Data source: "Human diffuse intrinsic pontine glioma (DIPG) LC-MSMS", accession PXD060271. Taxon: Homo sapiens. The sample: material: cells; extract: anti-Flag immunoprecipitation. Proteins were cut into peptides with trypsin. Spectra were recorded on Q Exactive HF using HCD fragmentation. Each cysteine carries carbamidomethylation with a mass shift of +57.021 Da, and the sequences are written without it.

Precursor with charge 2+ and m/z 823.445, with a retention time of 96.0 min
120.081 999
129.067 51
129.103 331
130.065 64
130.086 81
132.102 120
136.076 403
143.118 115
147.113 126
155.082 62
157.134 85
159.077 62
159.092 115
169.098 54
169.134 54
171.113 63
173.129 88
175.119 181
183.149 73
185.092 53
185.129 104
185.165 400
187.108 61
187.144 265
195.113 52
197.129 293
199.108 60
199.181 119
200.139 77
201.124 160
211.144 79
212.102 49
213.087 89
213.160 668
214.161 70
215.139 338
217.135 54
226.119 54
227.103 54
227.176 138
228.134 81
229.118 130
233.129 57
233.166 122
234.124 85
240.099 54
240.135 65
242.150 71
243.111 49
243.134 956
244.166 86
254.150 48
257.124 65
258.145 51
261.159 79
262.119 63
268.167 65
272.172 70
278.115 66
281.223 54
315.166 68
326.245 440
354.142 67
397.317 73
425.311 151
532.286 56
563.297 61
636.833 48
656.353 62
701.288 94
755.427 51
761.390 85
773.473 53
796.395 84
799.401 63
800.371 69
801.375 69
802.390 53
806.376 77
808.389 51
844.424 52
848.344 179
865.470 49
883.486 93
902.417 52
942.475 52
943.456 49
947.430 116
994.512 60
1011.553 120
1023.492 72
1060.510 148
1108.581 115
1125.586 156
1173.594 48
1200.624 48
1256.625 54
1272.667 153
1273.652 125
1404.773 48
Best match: VLLVSDQQQNFLEL
Chance of being right: 0.99
Other contenders: none close
Modifications: none | Formula: C74H120N18O24 | Calculated mass: 1644.8723 Da | Share of listed intensity explained: 38% | Bonds covered: 9 of 13 | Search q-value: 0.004 | From protein: TP53-binding protein 1 (TP53BP1, Q12888) | Position in protein: 1874-1887 | Protein's organism: Homo sapiens | Precursor neutral mass: 1644.875 Da | Residues the ladder does not order: V1-L2, S5-Q7, L12-E13
Marked peaks: 120.08 (Imm-F) | 132.10 (y1) | 185.17 (a2) | 213.16 (b2) | 243.13 (y2-18) | 326.25 (b3) | 397.32 (a4) | 425.31 (b4) | 755.43 (b7) | 865.47 (b8-18) | 883.49 (b8) | 994.51 (b9-17) | 1011.55 (b9) | 1108.58 (b10-17) | 1125.59 (b10) | 1272.67 (b11)